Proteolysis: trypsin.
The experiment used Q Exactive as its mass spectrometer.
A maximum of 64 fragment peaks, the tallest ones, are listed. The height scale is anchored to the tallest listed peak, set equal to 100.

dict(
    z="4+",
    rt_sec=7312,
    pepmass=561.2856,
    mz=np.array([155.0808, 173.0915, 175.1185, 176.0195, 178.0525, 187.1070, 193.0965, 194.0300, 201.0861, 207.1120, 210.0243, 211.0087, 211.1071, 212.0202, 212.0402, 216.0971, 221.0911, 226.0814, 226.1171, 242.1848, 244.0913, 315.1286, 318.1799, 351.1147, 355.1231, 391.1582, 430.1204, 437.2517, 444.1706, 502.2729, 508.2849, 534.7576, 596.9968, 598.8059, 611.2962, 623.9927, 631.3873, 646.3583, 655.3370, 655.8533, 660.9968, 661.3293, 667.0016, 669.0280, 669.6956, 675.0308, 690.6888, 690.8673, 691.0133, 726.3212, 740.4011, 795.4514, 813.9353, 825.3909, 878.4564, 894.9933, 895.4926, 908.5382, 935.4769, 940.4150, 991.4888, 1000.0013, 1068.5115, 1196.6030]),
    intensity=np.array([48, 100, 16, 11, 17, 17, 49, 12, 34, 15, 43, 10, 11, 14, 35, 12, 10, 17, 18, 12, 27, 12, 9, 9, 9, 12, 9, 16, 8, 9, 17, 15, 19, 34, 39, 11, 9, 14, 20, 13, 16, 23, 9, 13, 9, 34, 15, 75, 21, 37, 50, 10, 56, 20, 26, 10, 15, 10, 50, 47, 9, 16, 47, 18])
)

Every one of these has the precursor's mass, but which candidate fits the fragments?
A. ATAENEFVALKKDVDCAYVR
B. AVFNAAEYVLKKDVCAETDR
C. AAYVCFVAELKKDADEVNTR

A. Totals of matched b and y ions: 20 for A, 2 for B and 2 for C.

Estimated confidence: very strong
Ion assignments: 155.0808 b2-H2O | 173.0915 b2 | 175.1185 y1 | 201.0861 AE internal | 216.0971 EN-CO internal | 226.0814 EN-H2O internal | 226.1171 b3-H2O | 242.1848 LK internal | 244.0913 EN internal | 315.1286 AEN internal | 318.1799 FVA internal | 391.1582 NEF internal | 437.2517 y3 | 444.1706 AENE internal | 508.2849 y4 | 534.7576 y9++ | 598.8059 y10++ | 611.2962 y5 | 623.9927 y16+++ | 667.0016 y17+++ | 690.8673 y12++ | 726.3212 y6 | 740.4011 y13++ | 813.9353 y14++ | 825.3909 y7 | 878.4564 y15++ | 935.4769 y16++ | 940.4150 y8 | 991.4888 y17-NH3++ | 1000.0013 y17++ | 1068.5115 y9 | 1196.6030 y10